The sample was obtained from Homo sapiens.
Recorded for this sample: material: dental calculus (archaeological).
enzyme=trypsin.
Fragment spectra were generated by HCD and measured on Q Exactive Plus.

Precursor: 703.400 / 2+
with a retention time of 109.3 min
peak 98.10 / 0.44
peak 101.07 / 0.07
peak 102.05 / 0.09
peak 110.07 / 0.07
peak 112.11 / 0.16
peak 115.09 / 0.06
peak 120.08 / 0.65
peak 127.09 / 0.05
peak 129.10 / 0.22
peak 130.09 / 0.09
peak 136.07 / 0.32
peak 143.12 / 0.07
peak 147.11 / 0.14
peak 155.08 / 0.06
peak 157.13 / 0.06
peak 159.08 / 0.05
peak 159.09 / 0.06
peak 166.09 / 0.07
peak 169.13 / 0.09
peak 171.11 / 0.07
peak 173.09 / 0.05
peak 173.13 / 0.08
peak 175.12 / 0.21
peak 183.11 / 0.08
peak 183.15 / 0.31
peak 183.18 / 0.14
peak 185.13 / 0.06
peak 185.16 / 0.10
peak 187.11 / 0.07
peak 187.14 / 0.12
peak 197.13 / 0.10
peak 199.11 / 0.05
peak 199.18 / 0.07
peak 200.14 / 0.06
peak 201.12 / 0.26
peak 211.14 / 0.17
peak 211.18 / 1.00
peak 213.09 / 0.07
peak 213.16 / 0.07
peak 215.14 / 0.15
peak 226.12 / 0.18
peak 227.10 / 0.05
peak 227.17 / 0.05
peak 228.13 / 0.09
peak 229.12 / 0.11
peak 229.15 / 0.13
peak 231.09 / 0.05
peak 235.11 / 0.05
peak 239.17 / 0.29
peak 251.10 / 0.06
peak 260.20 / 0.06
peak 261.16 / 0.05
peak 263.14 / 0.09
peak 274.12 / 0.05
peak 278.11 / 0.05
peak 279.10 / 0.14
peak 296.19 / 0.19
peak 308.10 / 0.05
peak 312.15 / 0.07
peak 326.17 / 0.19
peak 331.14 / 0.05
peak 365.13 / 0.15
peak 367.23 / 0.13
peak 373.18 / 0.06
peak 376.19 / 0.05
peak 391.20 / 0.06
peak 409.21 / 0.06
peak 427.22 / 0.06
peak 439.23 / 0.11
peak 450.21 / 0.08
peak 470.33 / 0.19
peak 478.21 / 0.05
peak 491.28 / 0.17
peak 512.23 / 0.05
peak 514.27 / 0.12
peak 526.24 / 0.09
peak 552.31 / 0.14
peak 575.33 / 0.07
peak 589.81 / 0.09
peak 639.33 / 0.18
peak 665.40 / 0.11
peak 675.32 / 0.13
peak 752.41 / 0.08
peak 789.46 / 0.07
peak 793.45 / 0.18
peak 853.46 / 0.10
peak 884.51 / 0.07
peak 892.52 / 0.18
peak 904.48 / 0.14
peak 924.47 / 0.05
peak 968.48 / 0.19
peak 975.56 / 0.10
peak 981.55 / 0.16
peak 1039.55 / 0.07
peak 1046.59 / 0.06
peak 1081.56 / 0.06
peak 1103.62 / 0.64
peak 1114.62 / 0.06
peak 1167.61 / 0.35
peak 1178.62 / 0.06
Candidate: [+26.0157]-IVGAM[+15.9949]VQIITYR, probability 85% or something else, probability 15%
Mods: an acetaldehyde adduct on the N-terminus and oxidation on M5 | Matched intensity: 36% | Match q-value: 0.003 | From protein: Myeloperoxidase (MPO, P05164) | Protein positions: 449-460 | Measured neutral mass: 1404.785 Da
Peaks accounted for: {"211.18": "a2", "1103.62": "y10-CH4SO", "1167.61": "y10", "136.07": "Imm-Y", "239.17": "b2", "175.12": "y1", "296.19": "b3", "793.45": "y6", "892.52": "y7", "491.28": "internal IITY", "112.11": "a1", "552.31": "y4", "367.23": "b4", "514.27": "b5", "439.23": "y3", "665.40": "y5", "975.56": "y8-CH4SO", "228.13": "internal VGA", "1039.55": "y8", "101.07": "Imm-Q", "1046.59": "y9-CH4SO"}